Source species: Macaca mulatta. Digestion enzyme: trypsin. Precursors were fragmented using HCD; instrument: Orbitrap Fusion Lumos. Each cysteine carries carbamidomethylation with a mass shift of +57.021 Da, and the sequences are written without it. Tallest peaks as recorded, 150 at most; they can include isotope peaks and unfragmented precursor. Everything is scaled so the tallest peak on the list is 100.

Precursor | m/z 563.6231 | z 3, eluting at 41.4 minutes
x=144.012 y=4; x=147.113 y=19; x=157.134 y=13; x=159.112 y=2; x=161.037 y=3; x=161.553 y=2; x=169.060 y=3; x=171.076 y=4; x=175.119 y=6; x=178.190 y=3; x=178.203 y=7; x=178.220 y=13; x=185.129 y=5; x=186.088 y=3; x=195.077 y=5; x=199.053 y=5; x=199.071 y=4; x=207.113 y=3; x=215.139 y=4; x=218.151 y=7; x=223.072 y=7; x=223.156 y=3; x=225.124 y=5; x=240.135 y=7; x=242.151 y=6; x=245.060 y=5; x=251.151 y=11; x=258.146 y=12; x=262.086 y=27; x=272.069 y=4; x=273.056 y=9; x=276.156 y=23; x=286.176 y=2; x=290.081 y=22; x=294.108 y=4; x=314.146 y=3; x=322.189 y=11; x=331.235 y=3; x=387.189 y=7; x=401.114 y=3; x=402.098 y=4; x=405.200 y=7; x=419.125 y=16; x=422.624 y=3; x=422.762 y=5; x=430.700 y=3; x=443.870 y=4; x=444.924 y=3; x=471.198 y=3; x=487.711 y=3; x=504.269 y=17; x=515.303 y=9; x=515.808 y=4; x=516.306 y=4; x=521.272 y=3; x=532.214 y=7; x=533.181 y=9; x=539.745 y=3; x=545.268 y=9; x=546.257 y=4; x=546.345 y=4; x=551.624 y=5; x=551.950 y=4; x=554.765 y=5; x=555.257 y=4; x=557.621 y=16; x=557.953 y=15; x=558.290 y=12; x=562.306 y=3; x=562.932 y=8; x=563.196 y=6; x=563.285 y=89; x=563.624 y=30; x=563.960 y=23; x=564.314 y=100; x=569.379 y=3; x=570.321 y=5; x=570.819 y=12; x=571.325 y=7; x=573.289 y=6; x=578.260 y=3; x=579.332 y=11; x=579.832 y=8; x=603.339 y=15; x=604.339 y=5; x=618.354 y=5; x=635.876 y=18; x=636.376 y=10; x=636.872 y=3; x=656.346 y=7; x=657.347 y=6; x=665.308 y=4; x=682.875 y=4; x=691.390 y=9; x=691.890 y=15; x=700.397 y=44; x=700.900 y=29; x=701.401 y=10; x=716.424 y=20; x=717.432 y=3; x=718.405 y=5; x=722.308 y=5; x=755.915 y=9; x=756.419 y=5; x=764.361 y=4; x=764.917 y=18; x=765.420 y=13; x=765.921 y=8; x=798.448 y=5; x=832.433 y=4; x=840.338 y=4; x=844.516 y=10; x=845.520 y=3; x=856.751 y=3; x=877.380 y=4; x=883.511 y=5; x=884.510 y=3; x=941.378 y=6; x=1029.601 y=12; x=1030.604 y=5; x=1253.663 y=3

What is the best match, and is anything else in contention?
1) CEELQGQKLVVEEK, confident, 99%

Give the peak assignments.
147.113 y1 +K, 276.156 y2 +E, 405.200 y3 +E, 504.269 y4 +V, 603.339 y5 +V, 716.424 y6 +L, 844.516 y7 +K, 422.762 y7++, 1029.601 y9 +GQ, 515.303 y9++, 579.332 y10++ +Q, 635.876 y11++ +L, 700.397 y12++ +E, 764.917 y13++ +E, 290.081 b2 +CE, 419.125 b3 +E, 532.214 b4 +L, 258.146 y2-H2O, 387.189 y3-H2O, 570.819 y10-NH3++, 691.390 y12-H2O++, 691.890 y12-NH3++, 755.915 y13-H2O++, 272.069 b2-H2O, 401.114 b3-H2O, 262.086 a2, 557.621 p-H2O+++, 563.624 p+++, 186.088 internal-QG, 242.151 internal-LQ, 314.146 internal-QGQ, 515.808 y9++ isotope, 516.306 y9++ 2nd isotope, 557.953 p-H2O+++ isotope, 558.290 p-H2O+++ 2nd isotope, 563.960 p+++ isotope, 571.325 y10-NH3++ isotope, 579.832 y10++ isotope, 604.339 y5 isotope, 636.376 y11++ isotope, 636.872 y11++ 2nd isotope, 700.900 y12++ isotope, 701.401 y12++ 2nd isotope, 717.432 y6 isotope, 756.419 y13-H2O++ isotope, 765.420 y13++ isotope, 765.921 y13++ 2nd isotope, 845.520 y7 isotope, 1030.604 y9 isotope

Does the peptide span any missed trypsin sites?
Missed cleavage count: 1; located after K8.

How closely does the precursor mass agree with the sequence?
Using the theoretical m/z of 563.6223, one obtains an error of +1.4 ppm.